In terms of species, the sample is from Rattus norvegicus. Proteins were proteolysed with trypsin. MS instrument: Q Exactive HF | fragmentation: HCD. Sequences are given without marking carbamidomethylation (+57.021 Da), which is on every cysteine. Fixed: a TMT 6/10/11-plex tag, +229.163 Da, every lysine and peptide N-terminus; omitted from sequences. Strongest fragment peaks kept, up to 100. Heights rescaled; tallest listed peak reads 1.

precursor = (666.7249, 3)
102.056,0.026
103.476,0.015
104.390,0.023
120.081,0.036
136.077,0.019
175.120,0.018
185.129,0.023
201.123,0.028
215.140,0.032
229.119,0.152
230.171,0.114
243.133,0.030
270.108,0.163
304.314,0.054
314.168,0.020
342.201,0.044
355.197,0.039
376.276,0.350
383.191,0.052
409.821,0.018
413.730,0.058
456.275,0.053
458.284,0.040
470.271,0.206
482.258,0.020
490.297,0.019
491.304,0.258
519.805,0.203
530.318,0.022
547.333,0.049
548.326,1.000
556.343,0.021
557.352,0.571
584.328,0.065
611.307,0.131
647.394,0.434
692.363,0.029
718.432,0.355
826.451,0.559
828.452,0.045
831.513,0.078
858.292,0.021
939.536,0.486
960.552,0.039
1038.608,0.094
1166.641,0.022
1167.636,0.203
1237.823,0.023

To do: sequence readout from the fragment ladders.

From precursor m/z 666.7249 and charge 3+, the neutral mass comes to 1997.153 Da.

In the y series, reading runs from the C-terminus and begins at water plus a proton (19.018):
y1 376.276: +357.258 = K(+229.16)
y2 491.304: +115.028 = D
y3 548.326: +57.022 = G
y4 647.394: +99.068 = V
y5 718.432: +71.038 = A
y6 831.513: +113.081 = L/I
y7 960.552: +129.039 = E
Delta (MH+ - last y): 1037.61 = an unread stretch

b ions: N-terminus first, starting mass one proton (1.007):
b2 458.284: +457.277 = tentatively D + L/I, or E + V, after taking off the terminal +229.16, order unknown
b3 557.352: +99.068 = V
b? 826.451: +269.099 = an unread stretch
b? 939.536: +113.085 = L/I
b? 1038.608: +99.072 = V
b? 1167.636: +129.028 = E

From these steps alone: <457.277>V<269.099>LVELAVGDK. Read L as L or I.

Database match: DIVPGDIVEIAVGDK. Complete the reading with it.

- [TMT6plex]-DI: calculated 457.274, observed 457.277
- PGD: calculated 269.101, observed 269.099
Total: 1997.145 Da calculated, 1997.153 Da from the precursor.

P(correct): 0.99
Assignments: 102.056 is immonium E | 185.129 is int. IA | 201.123 is int. DI-CO | 215.140 is int. EI-CO | 229.119 is int. DI | 230.171 is intact tag | 243.133 is int. EI | 270.108 is int. PGD | 342.201 is int. IVE | 376.276 is y1 | 383.191 is int. PGDI | 458.284 is b2 | 491.304 is y2 | 530.318 is y8++ | 548.326 is y3 | 557.352 is b3 | 611.307 is int. PGDIVE | 647.394 is y4 | 718.432 is y5 | 826.451 is b6 | 831.513 is y6 | 939.536 is b7 | 960.552 is y7 | 1038.608 is b8 | 1167.636 is b9